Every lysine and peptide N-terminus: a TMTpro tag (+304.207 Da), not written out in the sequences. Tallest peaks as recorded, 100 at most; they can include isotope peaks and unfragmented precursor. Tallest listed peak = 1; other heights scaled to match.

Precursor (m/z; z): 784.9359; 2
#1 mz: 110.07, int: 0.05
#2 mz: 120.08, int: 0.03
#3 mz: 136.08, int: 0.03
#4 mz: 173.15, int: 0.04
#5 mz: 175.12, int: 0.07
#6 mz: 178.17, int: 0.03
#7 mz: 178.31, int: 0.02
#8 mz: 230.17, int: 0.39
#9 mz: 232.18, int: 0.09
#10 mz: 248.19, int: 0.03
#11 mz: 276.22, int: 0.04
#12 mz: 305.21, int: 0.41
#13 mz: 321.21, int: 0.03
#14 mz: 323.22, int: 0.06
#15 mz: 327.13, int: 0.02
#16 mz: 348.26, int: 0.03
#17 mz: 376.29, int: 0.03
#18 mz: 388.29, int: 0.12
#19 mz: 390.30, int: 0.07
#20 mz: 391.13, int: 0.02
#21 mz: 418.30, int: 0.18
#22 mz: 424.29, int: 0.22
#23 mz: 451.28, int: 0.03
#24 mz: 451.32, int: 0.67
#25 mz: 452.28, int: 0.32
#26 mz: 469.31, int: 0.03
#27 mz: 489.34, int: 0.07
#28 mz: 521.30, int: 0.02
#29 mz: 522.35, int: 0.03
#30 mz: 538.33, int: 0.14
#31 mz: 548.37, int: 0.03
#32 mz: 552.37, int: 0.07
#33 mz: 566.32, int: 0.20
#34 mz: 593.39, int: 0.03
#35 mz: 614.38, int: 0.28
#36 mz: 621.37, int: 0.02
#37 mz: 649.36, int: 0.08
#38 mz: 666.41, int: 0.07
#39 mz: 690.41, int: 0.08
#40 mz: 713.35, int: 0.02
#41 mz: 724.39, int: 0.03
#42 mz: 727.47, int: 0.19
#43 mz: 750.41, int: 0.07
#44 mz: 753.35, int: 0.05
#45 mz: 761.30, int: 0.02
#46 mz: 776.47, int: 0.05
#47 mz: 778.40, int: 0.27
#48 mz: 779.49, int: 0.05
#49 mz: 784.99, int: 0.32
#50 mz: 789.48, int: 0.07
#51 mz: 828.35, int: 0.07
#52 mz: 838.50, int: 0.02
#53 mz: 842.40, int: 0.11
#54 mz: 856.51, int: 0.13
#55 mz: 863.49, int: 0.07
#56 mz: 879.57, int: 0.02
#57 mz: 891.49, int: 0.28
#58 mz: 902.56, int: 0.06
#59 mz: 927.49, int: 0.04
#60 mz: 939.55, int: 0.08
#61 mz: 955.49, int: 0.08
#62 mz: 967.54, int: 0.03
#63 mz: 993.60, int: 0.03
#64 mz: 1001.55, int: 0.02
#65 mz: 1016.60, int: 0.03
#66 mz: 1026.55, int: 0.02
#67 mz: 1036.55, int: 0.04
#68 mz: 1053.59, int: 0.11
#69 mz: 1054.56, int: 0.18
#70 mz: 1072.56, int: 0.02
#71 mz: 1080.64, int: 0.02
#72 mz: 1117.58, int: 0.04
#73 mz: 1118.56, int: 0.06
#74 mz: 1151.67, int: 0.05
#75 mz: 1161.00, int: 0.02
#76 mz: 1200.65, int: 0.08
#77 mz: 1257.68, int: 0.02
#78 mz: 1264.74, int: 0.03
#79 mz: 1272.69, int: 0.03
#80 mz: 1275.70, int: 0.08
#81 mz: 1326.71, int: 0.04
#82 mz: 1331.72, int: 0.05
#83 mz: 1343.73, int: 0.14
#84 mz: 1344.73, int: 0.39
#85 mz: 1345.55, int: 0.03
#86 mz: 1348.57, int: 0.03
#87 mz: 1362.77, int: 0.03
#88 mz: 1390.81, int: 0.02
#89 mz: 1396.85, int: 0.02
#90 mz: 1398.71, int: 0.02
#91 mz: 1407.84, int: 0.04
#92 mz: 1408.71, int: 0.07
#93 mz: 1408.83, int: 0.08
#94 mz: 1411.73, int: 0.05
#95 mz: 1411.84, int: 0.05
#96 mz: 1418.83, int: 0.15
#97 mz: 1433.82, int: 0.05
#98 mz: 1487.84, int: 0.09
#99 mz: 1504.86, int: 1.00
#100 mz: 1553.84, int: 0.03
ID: FNM(ox)ELYK, very strong, 99%
Molecular formula: C60[13C]14H115N11[15N]4O19S
Calculated monoisotopic mass: 1567.8565 Da
Share of listed intensity explained: 42%
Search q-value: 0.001
Source protein: Netrin-1 (Ntn1, O09118)
Position in protein: 352-358
Taxon: Mus musculus
Order not fixed by the main ion series: none
Ion assignments:
- imm. F, 120.08
- imm. Y, 136.08
- tag ion, 305.21
- NM(ox)E internal, 391.13
- a1, 424.29
- y1, 451.32
- b1, 452.28
- a2, 538.33
- b2, 566.32
- y2, 614.38
- b3-CH4SO, 649.36
- y3, 727.47
- b4-CH4SO, 778.40
- y4-H2O, 838.50
- b4, 842.40
- y4, 856.51
- b5-CH4SO, 891.49
- a5, 927.49
- y5-CH4SO, 939.55
- b5, 955.49
- y6-CH4SO, 1053.59
- b6-CH4SO, 1054.56
- y6, 1117.58
- b6, 1118.56

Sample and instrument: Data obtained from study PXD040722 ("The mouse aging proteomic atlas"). Organism of origin: Mus musculus. Experimental condition: strain: C57BL/6J; genotype: wild type; mixed in run: ages 6, 15, 24 and 30 months. Enzyme used for proteolysis: trypsin. For these measurements the instrument was Orbitrap Fusion Lumos.